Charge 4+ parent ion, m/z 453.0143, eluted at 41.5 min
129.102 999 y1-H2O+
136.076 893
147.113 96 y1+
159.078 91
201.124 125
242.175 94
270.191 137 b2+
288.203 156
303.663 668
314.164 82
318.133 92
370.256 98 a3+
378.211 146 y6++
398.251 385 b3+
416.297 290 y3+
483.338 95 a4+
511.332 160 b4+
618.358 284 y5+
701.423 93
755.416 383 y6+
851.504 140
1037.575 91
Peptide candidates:
* IRQITTDLLHSDLRK [99%]
Precursor mass error: +0.7 ppm; Protein's organism: Streptococcus mutans

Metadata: Organism of origin: Streptococcus mutans serotype C. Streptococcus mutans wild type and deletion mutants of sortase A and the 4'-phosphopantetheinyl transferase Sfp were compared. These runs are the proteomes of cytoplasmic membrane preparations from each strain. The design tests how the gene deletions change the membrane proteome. Experimental condition: material: cytoplasmic membrane; medium: Terleckyj defined medium; genotype: wild type. Digestion protease: trypsin. The instrument was Q Exactive HF.